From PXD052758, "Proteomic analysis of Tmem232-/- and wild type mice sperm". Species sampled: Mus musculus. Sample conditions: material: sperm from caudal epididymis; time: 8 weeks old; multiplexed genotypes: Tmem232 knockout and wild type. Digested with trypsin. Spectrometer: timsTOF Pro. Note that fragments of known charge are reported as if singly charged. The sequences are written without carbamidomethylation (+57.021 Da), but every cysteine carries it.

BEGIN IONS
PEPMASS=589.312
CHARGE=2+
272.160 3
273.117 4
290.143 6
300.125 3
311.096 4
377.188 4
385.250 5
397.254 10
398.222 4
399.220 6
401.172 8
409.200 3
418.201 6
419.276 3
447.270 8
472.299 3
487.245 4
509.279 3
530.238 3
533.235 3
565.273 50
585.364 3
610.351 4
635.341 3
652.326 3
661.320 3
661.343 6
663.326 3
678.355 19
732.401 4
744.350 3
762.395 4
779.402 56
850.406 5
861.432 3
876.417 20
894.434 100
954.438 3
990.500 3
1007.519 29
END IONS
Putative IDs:
- GIIDTLFQDR, confident, 99%
Modifications: none; Protein: Clusterin (Clu, Q06890); Protein positions: 184-193; Organism: Mus musculus; Neutral mass: 1176.609 Da; Termini: one end was not made by the enzyme
Ions assigned:
290.143 y2+
418.201 y3+
565.273 y4+
678.355 y5+
779.402 y6+
894.434 y7+
1007.519 y8+
399.220 b4+
273.117 y2-NH3+
401.172 y3-NH3+
661.320 y5-NH3+
876.417 y7-H2O+
990.500 y8-NH3+